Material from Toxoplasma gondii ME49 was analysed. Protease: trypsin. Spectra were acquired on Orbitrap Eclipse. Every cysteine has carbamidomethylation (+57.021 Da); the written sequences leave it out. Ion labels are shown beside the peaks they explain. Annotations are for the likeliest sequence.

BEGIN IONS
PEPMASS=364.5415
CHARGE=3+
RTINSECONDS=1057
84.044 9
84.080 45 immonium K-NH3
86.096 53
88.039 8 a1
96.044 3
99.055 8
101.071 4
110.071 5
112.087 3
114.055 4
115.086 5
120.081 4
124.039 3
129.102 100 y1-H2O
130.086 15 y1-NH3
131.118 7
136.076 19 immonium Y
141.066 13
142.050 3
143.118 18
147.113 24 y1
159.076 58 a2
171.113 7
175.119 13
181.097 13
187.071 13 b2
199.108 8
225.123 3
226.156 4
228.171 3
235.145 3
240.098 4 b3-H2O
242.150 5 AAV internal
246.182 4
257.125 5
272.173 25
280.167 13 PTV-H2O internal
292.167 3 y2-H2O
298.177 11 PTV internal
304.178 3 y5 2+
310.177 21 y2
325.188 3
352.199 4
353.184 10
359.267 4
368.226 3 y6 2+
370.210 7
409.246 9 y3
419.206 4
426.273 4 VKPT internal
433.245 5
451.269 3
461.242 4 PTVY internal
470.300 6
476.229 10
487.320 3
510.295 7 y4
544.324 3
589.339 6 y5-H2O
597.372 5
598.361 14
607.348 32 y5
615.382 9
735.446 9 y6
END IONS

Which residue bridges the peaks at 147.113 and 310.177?
The gap comes to 163.064. The residue that fits is tyrosine (Y), residue mass 163.063.

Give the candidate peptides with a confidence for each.
DAAVKPTVYK (high)

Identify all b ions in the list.
b2.

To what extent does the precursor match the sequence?
+0.4 ppm, based on a calculated m/z of 364.5414.

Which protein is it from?
Proliferation-associated protein 2G4, putative (TGME49_279390, S8GGC0), residues 318 to 327.